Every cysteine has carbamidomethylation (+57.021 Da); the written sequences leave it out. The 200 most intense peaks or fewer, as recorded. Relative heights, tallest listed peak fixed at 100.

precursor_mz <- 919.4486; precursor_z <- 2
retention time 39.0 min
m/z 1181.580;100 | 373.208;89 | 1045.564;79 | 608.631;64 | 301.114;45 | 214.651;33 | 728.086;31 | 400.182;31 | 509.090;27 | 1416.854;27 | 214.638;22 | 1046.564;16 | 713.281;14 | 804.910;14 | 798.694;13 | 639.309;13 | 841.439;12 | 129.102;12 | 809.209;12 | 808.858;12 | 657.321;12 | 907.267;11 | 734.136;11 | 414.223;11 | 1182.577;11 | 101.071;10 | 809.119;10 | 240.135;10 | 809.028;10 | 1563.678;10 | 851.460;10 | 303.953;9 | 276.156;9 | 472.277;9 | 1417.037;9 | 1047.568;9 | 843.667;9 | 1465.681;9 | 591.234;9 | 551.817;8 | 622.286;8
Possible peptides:
  EKNEGVPENPSNAVPEK - 90%
Modifications: none
Calculated monoisotopic mass: 1836.8854 Da
Matched intensity: 42%
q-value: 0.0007
Taxon: Mus musculus
Observed mass: 1836.883 Da
Order not fixed by the main ion series: E1-V6, P7-N9, P10-A13, E16-K17
Assigned peaks:
276.156: y2 +EK
373.208: y3 +P
472.277: y4 +V
841.439: y8
1181.580: y11 +PEN
657.321: b6
1465.681: b14
129.102: y1-H2O
240.135: b2-H2O
639.309: b6-H2O
301.114: int. NEG
400.182: int. NEGV
1182.577: y11+i

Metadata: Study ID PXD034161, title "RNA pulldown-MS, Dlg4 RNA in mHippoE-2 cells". Sample: Mus musculus. Sample details: strain: mHippoE-2; material: hippocampal cell line lysate; extract: RNA pulldown, streptavidin-agarose, biotin elution. Enzymatic digestion was performed using trypsin. The mass spectrometer used for acquisition was Q Exactive HF.